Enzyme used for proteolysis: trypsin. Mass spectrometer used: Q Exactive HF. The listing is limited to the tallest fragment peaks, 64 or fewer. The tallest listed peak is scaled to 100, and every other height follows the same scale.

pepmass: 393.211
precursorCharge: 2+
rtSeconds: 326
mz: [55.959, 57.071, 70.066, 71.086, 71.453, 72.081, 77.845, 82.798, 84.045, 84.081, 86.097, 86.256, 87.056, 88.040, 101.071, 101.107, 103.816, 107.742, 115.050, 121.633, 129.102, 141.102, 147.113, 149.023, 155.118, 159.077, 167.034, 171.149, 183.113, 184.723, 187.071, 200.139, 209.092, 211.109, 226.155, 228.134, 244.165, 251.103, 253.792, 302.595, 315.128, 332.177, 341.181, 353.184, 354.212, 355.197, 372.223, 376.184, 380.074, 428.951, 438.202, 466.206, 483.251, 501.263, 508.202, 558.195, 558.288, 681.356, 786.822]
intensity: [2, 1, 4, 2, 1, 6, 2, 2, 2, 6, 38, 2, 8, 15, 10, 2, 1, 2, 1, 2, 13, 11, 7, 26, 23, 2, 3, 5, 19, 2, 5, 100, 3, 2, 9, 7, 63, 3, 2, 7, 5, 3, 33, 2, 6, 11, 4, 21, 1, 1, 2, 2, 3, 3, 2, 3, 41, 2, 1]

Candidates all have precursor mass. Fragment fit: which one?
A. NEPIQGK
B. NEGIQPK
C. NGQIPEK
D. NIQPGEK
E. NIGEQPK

Result: E, NIGEQPK.

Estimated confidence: 99%
Peak labels:
200.139	a2
244.165	y2
558.288	y5
86.097	imm(L/I)
129.102	y1-H2O
355.197	y3-NH3
101.071	imm(Q)
226.155	y2-H2O
87.056	a1
228.134	b2
147.113	y1
354.212	y3-H2O
84.081	imm(K-NH3)
187.071	internal-GE
315.128	internal-GEQ
372.223	y3
70.066	imm(P)
501.263	y4
483.251	y4-H2O
84.045	imm(E-H2O)
159.077	internal-GE-CO
211.109	b2-NH3
101.107	imm(K)